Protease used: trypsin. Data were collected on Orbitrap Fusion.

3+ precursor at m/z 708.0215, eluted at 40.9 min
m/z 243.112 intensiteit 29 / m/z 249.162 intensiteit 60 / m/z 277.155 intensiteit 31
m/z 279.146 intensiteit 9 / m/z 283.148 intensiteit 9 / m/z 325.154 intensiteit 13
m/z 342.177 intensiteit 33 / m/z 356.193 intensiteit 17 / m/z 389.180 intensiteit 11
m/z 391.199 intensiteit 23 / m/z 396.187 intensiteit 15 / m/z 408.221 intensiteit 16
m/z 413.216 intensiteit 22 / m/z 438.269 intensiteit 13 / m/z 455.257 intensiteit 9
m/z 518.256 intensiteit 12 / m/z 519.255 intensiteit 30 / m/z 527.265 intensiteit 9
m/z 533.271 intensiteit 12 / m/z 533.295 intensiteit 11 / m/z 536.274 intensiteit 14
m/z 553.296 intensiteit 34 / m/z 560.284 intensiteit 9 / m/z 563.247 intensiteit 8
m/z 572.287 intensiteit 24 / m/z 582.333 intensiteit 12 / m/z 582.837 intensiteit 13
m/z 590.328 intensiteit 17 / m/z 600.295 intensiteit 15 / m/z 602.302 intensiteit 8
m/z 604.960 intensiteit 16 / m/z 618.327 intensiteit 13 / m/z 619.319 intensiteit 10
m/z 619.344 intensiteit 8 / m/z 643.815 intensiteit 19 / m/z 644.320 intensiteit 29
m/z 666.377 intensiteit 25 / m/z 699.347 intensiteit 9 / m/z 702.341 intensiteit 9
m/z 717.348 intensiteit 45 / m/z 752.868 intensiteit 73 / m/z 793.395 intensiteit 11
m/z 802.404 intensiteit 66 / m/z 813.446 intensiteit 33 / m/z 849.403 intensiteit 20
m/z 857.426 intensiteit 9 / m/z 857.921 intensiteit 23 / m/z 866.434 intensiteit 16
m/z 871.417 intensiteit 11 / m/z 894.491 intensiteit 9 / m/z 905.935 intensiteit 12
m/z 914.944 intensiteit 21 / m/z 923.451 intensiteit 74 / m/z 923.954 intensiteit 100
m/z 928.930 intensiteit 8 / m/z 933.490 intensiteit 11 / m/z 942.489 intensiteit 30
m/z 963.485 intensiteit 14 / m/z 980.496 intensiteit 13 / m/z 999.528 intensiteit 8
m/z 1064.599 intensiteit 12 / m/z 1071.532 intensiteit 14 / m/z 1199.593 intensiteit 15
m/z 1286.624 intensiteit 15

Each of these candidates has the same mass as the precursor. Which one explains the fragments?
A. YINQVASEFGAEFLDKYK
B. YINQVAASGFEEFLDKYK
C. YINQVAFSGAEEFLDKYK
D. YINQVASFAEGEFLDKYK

The answer is YINQVAFSGAEEFLDKYK, option C.

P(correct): 99%
Fragment ions:
438.269	y3 +KYK
553.296	y4 +D
666.377	y5 +L
813.446	y6 +F
942.489	y7 +E
1071.532	y8 +E
536.274	y8++
1199.593	y10 +GA
600.295	y10++
1286.624	y11 +S
643.815	y11++
717.348	y12++ +F
752.868	y13++ +A
802.404	y14++ +V
866.434	y15++ +Q
277.155	b2 +YI
391.199	b3 +N
519.255	b4 +Q
618.327	b5 +V
923.451	b8 +AFS
527.265	y8-H2O++
793.395	y14-H2O++
857.426	y15-H2O++
857.921	y15-NH3++
914.944	y16-NH3++
249.162	a2
590.328	a5
702.341	precursor-NH3+++
342.177	internal NQV
356.193	internal INQ
413.216	internal NQVA
455.257	internal INQV
644.320	y11++ iso1